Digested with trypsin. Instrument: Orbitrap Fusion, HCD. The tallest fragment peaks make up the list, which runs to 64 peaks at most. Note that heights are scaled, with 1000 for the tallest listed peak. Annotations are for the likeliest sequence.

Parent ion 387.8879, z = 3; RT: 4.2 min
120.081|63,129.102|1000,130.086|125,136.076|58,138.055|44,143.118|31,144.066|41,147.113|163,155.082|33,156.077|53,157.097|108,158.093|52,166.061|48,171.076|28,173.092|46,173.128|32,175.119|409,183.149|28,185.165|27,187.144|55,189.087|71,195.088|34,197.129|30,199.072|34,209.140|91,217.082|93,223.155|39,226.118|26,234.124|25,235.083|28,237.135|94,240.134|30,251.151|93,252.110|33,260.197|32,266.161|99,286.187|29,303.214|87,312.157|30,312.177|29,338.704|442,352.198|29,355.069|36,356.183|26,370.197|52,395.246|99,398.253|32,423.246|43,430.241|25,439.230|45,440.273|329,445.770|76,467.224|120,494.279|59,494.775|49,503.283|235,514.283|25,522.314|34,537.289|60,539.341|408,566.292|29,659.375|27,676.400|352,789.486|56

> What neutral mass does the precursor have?
(m/z − 1.00728) × 3 = 1160.642 Da.

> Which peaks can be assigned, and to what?
  129.102 a2
  338.704 y5²⁺
  175.119 y1
  539.341 y4
  676.400 y5
  440.273 y3
  503.283 y8²⁺
  467.224 internal DTIH
  157.097 b2
  266.161 internal HK
  395.246 y6²⁺
  237.135 internal HV
  217.082 internal DT
  251.151 internal IH
  209.140 internal HV-CO
  303.214 y2
  445.770 y7²⁺
  189.087 internal DT-CO
  789.486 y6
  158.093 y1-NH3
  494.775 y8-NH3²⁺
  423.246 y3-NH3
  223.155 internal IH-CO
  522.314 y4-NH3
  199.072 internal DT-H2O
  312.157 b6²⁺
  352.198 internal TIH
  286.187 y2-NH3
  659.375 y5-NH3

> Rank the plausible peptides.
GVDTIHVHKR (99%)